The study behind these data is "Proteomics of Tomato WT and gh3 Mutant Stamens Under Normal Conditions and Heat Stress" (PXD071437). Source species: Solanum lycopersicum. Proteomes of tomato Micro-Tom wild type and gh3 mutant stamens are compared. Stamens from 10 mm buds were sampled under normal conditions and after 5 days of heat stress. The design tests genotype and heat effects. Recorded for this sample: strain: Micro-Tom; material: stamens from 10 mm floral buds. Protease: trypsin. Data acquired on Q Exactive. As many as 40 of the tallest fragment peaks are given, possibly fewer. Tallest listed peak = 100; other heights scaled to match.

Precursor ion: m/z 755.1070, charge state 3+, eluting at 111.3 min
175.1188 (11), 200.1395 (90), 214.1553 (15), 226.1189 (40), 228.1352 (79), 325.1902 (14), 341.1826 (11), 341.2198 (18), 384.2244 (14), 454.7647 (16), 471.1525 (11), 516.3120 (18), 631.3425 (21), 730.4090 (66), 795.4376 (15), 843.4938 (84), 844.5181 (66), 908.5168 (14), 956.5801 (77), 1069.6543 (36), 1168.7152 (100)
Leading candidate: QIVNSGPVIASQLLLVDEVIR (99%)
Mods: none
Molecular formula: C101H175N27O31
Calculated mass: 2262.2947 Da
Matched intensity: 47%
Bond coverage: 10 of 20
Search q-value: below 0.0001
Neutral mass: 2262.299 Da
Stretches of unproven order: Q1-V3, N4-V8, A10-Q12, E18-I20
Labelled peaks: y7 = 843.4938, y8 = 956.5801, y6 = 730.4090, y9 = 1069.6543, y5 = 631.3425, y4 = 516.3120, b3 = 341.2198, b8 = 795.4376, a2 = 214.1553, b9 = 908.5168, y1 = 175.1188, int. SGPV = 341.1826